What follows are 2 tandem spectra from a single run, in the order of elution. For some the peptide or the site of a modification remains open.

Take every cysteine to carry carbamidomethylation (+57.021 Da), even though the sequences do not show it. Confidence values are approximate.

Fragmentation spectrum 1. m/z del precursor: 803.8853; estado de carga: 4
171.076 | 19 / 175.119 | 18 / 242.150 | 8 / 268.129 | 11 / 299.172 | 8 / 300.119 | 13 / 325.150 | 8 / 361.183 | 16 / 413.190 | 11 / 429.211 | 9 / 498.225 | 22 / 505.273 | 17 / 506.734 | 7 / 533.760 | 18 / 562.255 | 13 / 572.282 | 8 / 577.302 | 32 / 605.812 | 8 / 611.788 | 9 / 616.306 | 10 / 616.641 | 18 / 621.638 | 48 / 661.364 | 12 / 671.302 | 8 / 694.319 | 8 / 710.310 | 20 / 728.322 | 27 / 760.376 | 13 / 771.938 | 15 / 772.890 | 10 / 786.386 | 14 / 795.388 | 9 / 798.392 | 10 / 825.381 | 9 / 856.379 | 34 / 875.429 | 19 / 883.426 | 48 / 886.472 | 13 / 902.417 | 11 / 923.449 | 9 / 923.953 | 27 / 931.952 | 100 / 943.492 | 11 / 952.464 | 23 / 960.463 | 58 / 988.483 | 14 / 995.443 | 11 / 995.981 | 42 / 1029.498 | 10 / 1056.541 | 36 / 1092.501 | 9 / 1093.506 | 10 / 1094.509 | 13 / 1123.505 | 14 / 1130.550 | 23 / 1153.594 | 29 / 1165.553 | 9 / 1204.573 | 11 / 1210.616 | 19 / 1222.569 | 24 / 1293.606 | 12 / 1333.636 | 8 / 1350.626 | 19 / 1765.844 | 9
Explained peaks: nothing assigned
Candidate: not identified

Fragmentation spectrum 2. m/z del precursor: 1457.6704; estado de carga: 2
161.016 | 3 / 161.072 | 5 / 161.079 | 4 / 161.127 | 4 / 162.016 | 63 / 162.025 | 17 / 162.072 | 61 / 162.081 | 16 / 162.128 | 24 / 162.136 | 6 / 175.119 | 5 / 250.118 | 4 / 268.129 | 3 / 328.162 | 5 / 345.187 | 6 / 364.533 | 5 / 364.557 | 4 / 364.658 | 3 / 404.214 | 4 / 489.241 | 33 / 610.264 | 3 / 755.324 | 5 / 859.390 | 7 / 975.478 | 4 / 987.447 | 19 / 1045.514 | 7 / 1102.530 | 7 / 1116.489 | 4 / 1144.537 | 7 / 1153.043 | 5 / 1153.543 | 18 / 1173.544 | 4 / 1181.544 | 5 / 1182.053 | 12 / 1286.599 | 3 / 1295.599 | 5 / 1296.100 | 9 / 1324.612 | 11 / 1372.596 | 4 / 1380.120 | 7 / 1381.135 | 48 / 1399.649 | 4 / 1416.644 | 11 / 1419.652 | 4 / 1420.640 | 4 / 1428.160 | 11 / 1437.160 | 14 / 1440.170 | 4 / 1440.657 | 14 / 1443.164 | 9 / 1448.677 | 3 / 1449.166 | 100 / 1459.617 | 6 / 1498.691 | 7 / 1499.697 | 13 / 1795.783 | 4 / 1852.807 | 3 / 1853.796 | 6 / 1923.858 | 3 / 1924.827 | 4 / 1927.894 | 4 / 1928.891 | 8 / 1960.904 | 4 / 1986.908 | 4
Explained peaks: y1 at 175.119; y3 at 345.187; y5 at 489.241; y9 at 859.390; y11 at 987.447; y12 at 1116.489; y15 at 1416.644; y25 2+ at 1153.043; y26 2+ at 1181.544; y28 2+ at 1295.599; b3 at 268.129; b7 at 610.264; b12 at 1045.514; b13 at 1102.530; b17 at 1498.691; b21 at 1927.894; y3-NH3 at 328.162; y19-NH3 at 1795.783; y20-NH3 at 1852.807; y25-NH3 2+ at 1144.537; y28-H2O 2+ at 1286.599; y31-NH3 2+ at 1420.640; b3-H2O at 250.118; p-H2O 2+ at 1448.677; p-NH3 2+ at 1449.166; y26 2+ M+1 at 1182.053; y28 2+ M+1 at 1296.100; b17 M+1 at 1499.697; y20-NH3 M+1 at 1853.796; b21 M+1 at 1928.891
Candidate: GP[Oxidation]PGPMGPPGLAGPP[Oxidation]GESGREGAP[Oxidation]GAEGSP[Oxidation]GR (confidence 20%) or GPP[Oxidation]GPMGPPGLAGP[Oxidation]PGESGREGAP[Oxidation]GAEGSP[Oxidation]GR (confidence 20%)
The site of the modification is ambiguous.

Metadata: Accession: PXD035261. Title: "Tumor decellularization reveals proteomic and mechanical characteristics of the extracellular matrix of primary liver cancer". Taxon: Homo sapiens. The study characterizes the extracellular matrix of primary liver cancers (hepatocellular carcinoma and cholangiocarcinoma) by decellularizing tumor and adjacent liver tissue and profiling the matrix proteome, alongside mechanical testing. Tumor and adjacent non-tumor matrix scaffolds from patients were analyzed by label-free proteomics, some with repeat injections. Enzyme used for proteolysis: trypsin. MS/MS on Orbitrap Fusion Lumos, fragmentation by HCD.